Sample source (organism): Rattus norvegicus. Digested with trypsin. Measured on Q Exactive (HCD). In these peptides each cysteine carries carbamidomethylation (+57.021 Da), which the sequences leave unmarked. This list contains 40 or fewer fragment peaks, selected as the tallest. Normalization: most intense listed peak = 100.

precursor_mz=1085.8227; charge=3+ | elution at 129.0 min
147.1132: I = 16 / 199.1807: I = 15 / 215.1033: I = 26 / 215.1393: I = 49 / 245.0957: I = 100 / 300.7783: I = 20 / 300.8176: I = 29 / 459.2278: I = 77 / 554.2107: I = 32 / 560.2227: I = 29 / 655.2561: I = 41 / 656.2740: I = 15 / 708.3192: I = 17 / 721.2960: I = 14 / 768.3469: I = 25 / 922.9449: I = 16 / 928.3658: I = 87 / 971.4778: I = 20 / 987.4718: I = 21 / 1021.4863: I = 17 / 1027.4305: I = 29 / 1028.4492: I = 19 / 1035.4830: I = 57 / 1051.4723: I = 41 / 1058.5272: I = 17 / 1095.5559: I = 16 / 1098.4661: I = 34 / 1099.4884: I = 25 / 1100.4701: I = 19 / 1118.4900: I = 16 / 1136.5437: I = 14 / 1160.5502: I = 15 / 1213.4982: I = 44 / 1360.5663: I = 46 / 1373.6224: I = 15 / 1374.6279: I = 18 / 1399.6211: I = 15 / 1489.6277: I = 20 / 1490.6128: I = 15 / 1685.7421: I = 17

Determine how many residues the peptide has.
Peptide length = 27 residues.

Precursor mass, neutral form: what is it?
Evaluating 3 × (m/z − 1.00728) gives 3254.446 Da.

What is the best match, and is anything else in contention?
1. VDTEDIEKKPESFFTEFDAVCLTCCSK - 99%

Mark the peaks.
928.3658 -> y7, 1360.5663 -> y11, 1213.4982 -> y10, 655.2561 -> y5, 1098.4661 -> y9, 554.2107 -> y4, 1027.4305 -> y8, 560.2227 -> b5, 215.1033 -> b2, 768.3469 -> y6, 1489.6277 -> y12, 1058.5272 -> b9, 147.1132 -> y1

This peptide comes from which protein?
SUMO-activating enzyme subunit 1 (Sae1, Q6AXQ0), residues 113 to 139 (not unique: other genes encoding it, 1).